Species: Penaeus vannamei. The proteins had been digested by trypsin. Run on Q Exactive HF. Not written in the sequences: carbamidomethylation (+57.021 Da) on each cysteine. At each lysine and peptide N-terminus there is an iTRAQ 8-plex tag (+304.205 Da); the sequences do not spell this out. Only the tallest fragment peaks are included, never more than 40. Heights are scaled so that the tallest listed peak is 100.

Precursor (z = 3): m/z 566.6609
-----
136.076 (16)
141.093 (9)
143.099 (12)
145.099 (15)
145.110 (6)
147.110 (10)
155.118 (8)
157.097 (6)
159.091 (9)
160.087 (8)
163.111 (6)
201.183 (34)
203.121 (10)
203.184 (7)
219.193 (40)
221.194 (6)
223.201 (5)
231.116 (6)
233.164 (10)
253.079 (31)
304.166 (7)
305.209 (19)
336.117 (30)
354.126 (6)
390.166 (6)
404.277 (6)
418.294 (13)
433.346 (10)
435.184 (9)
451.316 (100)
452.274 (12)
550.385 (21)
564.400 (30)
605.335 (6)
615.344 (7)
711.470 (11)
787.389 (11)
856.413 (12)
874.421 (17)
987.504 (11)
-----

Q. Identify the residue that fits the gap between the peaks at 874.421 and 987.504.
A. The step is 113.083; leucine or isoleucine (L/I) has residue mass 113.084 and matches it.

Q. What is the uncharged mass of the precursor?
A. The expression (m/z − 1.00728) × 3 evaluates to 1696.961 Da.

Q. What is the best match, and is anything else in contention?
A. FYGDSLFLK, high, 99%

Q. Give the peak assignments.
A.
y1: 451.316
y2: 564.400
y3: 711.470
b1: 452.274
b2: 615.344
b4: 787.389
b5: 874.421
b6: 987.504
b5-H2O: 856.413
internal YGD: 336.117
immonium Y: 136.076
tag ion: 305.209

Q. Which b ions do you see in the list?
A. b1, b2, b4, b5 and b6.

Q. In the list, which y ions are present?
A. y1, y2 and y3.

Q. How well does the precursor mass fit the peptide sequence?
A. m/z (calc) = 566.6623; error = -2.4 ppm.

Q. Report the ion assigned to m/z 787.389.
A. It is b4 at m/z 787.389: the first 4 residues (FYGD), charge 1+.